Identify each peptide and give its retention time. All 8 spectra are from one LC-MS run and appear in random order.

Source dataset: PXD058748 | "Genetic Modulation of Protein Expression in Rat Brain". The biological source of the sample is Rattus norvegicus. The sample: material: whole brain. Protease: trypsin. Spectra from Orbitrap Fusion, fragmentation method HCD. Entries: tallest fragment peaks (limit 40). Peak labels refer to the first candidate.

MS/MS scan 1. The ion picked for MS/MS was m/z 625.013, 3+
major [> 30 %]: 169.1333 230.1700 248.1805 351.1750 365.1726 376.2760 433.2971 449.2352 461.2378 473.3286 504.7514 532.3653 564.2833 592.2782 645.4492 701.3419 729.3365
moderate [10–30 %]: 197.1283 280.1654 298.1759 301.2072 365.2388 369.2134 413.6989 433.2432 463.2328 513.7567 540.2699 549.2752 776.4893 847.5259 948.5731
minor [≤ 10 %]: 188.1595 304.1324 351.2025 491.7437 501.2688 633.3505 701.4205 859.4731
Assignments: y1 +K[+229.1629] at 376.2760; y2 +G at 433.2971; y3 +V at 532.3653; y4 +L at 645.4492; y5 +M at 776.4893; y6 +A at 847.5259; y7 +T at 948.5731; b1 +[+229.1629]-A at 301.2072; b2 +C[+57.0215] at 461.2378; b3 +M at 592.2782; b4 +H at 729.3365; b4++ at 365.1726; b5++ +P at 413.6989; b6++ +V at 463.2328; b7++ +T at 513.7567; b8++ +A at 549.2752; b7-H2O++ at 504.7514; b8-H2O++ at 540.2699; a2 at 433.2432; a3 at 564.2833; a4 at 701.3419; int PV-CO at 169.1333; int PV at 197.1283; int PVT-H2O at 280.1654; int PVT at 298.1759; int TAM at 304.1324; int PVTA at 369.2134; whole tag at 230.1700
Assignment: [+229.1629]-AC[+57.0215]MHPVTAMLVGK[+229.1629]
Match confidence: 99%
Eluted at 35.4 min

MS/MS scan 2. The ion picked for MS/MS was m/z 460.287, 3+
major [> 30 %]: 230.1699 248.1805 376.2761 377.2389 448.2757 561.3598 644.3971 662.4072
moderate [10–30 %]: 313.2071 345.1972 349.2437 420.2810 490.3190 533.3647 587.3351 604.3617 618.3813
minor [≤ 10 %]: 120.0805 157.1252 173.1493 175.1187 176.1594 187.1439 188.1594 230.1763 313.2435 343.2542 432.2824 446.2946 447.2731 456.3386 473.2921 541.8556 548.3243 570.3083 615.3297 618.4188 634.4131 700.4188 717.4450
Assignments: y1 +K[+229.1629] at 376.2761; y2 +N at 490.3190; y3 +N at 604.3617; y4 +L at 717.4450; b1 +[+229.1629]-F at 377.2389; b2 +A at 448.2757; b3 +I at 561.3598; b4 +T at 662.4072; y2-NH3 at 473.2921; y3-NH3 at 587.3351; y4-NH3 at 700.4188; b4-H2O at 644.3971; a1 at 349.2437; a2 at 420.2810; a3 at 533.3647; a4 at 634.4131; F immonium at 120.0805; whole tag at 230.1699
Assignment: [+229.1629]-FAITLNNK[+229.1629]
Match confidence: 99%
Eluted at 38.6 min

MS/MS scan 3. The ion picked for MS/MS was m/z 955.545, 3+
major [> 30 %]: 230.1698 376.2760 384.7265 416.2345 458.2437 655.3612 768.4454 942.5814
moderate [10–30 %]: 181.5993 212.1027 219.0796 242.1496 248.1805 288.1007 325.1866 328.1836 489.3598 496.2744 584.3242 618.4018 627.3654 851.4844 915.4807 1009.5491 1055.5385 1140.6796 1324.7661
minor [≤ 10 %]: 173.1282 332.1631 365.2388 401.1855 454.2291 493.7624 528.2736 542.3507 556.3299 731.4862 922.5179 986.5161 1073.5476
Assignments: y1 +K[+229.1629] at 376.2760; y2 +I at 489.3598; y3 +E at 618.4018; y4 +L at 731.4862; y6 +PN at 942.5814; y8 +PT at 1140.6796; y10 +PS at 1324.7661; b2 +[+229.1629]-AD at 416.2345; b4 +PA at 584.3242; b5 +A at 655.3612; b6 +L at 768.4454; b7 +M[+15.9949] at 915.4807; b8 +A at 986.5161; b9 +S at 1073.5476; b7-CH4SO at 851.4844; b8-CH4SO at 922.5179; b9-CH4SO at 1009.5491; b9-H2O at 1055.5385; a4 at 556.3299; a5 at 627.3654; int PN at 212.1027; int M[+15.9949]A at 219.0796; int LQ at 242.1496; int PNL at 325.1866; int ALM[+15.9949] at 332.1631; int PNLE at 454.2291; whole tag at 230.1698
Assignment: [+229.1629]-ADPAALM[+15.9949]ASLQLLPSPTPNLEIK[+229.1629]
Match confidence: 99%
Eluted at 60.4 min

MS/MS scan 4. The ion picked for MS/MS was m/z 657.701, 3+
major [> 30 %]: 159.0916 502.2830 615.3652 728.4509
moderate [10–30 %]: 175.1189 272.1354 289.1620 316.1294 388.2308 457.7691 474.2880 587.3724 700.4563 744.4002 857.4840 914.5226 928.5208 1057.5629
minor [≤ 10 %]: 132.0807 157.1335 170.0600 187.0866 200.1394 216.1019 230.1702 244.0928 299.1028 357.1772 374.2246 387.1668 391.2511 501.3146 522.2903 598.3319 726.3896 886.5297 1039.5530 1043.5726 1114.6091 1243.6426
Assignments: y1 +R at 175.1189; y2 +N at 289.1620; y3 +V at 388.2308; y4 +L at 501.3146; y6 +EN at 744.4002; y7 +L at 857.4840; y8 +A at 928.5208; y9 +E at 1057.5629; y10 +W at 1243.6426; b2 +[+229.1629]-SG at 374.2246; b3 +Q at 502.2830; b4 +L at 615.3652; b5 +L at 728.4509; b6 +W at 914.5226; b7 +E at 1043.5726; b8 +A at 1114.6091; y2-NH3 at 272.1354; y6-H2O at 726.3896; y9-H2O at 1039.5530; a3 at 474.2880; a4 at 587.3724; a5 at 700.4563; a6 at 886.5297; int EN at 244.0928; int WE at 316.1294; int LEN at 357.1772; int WEA at 387.1668; W immonium at 159.0916; whole tag at 230.1702
Assignment: [+229.1629]-SGQLLWEALENLVNR
Match confidence: 99%
Eluted at 64.9 min

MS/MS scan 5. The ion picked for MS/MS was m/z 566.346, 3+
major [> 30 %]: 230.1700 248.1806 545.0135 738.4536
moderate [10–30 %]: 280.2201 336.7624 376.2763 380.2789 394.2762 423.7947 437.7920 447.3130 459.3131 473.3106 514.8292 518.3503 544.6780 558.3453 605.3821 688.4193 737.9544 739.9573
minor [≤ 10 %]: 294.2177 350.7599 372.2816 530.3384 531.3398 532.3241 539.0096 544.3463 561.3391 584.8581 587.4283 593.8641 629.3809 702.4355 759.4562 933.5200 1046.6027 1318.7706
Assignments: y1 +K[+229.1629] at 376.2763; y2 +A at 447.3130; y3 +A at 518.3503; y4 +S at 605.3821; b1 +[+229.1629]-K[+229.1629] at 587.4283; b1++ at 294.2177; b2++ +L at 350.7599; b3++ +S at 394.2762; b4++ +S at 437.7920; b5++ +A at 473.3106; y5-CH4SO at 688.4193; y6-CH4SO at 759.4562; y8-CH4SO at 933.5200; y9-CH4SO at 1046.6027; p-CH4SO+++ at 545.0135; whole tag at 230.1700
Assignment: [+229.1629]-K[+229.1629]LSSAM[+15.9949]SAAK[+229.1629]
Match confidence: 99%
Eluted at 22.8 min

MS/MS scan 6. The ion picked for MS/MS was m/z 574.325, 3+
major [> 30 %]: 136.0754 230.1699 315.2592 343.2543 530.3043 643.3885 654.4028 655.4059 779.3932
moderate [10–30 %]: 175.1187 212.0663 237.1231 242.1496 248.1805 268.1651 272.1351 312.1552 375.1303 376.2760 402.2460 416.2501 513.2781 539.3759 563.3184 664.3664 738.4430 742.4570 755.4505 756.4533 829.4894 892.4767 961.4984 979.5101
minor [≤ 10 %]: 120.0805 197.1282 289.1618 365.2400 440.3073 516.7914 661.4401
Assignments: y1 +R at 175.1187; y2 +N at 289.1618; y3 +L at 402.2460; y4 +Q at 530.3043; y5 +L at 643.3885; y6 +V at 742.4570; y7 +S at 829.4894; b1 +[+229.1629]-W at 416.2501; b2 +F at 563.3184; b3 +T at 664.3664; b4 +D at 779.3932; b5 +L at 892.4767; b6 +S at 979.5101; y2-NH3 at 272.1351; y4-NH3 at 513.2781; b6-H2O at 961.4984; F immonium at 120.0805; whole tag at 230.1699
Assignment: [+229.1629]-WFTDLSVLQLNR
Match confidence: 99%
Eluted at 62.0 min

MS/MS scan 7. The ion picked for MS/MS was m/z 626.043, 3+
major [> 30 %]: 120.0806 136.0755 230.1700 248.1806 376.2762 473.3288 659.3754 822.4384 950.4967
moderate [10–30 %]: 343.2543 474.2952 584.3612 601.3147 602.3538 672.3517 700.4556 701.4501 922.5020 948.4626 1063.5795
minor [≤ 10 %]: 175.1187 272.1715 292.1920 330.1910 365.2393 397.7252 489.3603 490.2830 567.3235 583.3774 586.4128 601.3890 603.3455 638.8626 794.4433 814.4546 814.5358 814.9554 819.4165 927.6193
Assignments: y1 +K[+229.1629] at 376.2762; y2 +P at 473.3288; y3 +Q at 601.3890; y4 +V at 700.4556; b1 +[+229.1629]-L at 343.2543; b2 +M at 474.2952; b3 +Q at 602.3538; b4 +G at 659.3754; b5 +Y at 822.4384; b6 +Q at 950.4967; b7 +I at 1063.5795; y3-H2O at 583.3774; y3-NH3 at 584.3612; a5 at 794.4433; a6 at 922.5020; Y immonium at 136.0755; whole tag at 230.1700
Assignment: [+229.1629]-LMQGYQIIVQPK[+229.1629]
Match confidence: 99%
Eluted at 46.1 min

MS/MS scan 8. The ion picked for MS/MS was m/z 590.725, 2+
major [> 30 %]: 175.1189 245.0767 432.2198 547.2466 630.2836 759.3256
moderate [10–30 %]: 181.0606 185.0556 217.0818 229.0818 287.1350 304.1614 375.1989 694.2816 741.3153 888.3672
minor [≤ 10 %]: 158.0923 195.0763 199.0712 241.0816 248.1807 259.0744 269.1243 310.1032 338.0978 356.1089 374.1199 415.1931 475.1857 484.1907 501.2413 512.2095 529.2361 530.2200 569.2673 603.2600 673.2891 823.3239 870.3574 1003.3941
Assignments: y1 +R at 175.1189; y2 +E at 304.1614; y3 +A at 375.1989; y4 +G at 432.2198; y5 +D at 547.2466; y6 +M[+15.9949] at 694.2816; y7 +E at 823.3239; b2 +[+42.0106]-AD at 229.0818; y1-NH3 at 158.0923; y2-NH3 at 287.1350; y4-NH3 at 415.1931; y5-H2O at 529.2361; y5-NH3 at 530.2200; y6-CH4SO at 630.2836; y7-CH4SO at 759.3256; y8-CH4SO at 888.3672; y9-CH4SO at 1003.3941; int DE-CO at 217.0818; int DE at 245.0767; int DEE-H2O at 356.1089; int DEE at 374.1199
Assignment: [+42.0106]-ADEEM[+15.9949]DGAER
Match confidence: 99%
Eluted at 11.4 min